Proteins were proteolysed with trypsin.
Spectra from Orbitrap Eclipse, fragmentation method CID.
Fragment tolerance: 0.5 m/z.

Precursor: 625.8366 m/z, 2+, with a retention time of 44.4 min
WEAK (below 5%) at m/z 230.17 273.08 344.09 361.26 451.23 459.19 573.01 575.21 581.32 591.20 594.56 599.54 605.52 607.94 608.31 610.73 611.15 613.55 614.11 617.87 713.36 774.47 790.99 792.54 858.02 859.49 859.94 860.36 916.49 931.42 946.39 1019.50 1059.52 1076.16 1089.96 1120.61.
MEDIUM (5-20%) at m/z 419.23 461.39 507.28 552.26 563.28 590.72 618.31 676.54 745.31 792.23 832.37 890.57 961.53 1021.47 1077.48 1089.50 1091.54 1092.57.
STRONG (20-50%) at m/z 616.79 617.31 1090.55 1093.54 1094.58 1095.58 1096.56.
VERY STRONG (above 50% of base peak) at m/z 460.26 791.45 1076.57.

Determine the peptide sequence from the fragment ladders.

With a charge of 2+, the precursor at m/z 625.8366 amounts to 1249.659 Da as a neutral molecule.

In the y series, reading runs from the C-terminus and begins at water plus a proton (19.018):
y 361.26: +342.24 = perhaps R + W (order unknown)
y 460.26: +99.00 = V
y 575.21: +114.95 = D
y 745.31: +170.10 = perhaps A + V, or G + L/I (order unknown)
y 832.37: +87.06 = S
Mass difference, last y ion to MH+: 418.30 = N with the terminal +304.21

b ladder, starting at 1.007 for a proton, read from the N-terminus:
b1 419.23: +418.22 = N with the terminal +304.21
b3 563.28: +144.05 = perhaps G + S (order unknown)
b4 676.54: +113.26 = L/I
b5 791.45: +114.91 = D
b6 890.57: +99.12 = V
b7 961.53: +70.96 = A
b8 1076.57: +115.04 = D
The last b ion falls 156.09 short of MH+ minus water, which corresponds to R

Given the precursor mass, the b ion at 563.28 and the y ion at 745.31 break bonds that are 56.92 apart: G

[TMTpro]-NSGLDVADR is the matched peptide, and its calculated mass is 1249.659 Da. The steps do not tell L from I, so the letters chosen there are not shown by the ladders.

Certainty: 99%
What each peak is:
m/z 791.45: b5
m/z 460.26: y4
m/z 1076.57: b8
m/z 617.31: precursor-H2O^2
m/z 890.57: b6
m/z 1077.48: b8 isotope
m/z 832.37: y8
m/z 961.53: b7
m/z 419.23: b1
m/z 461.39: y4 isotope
m/z 563.28: b3
m/z 676.54: b4
m/z 745.31: y7
m/z 273.08: y2-NH3
m/z 361.26: y3
m/z 575.21: y5
m/z 1059.52: b8-NH3
m/z 774.47: b5-NH3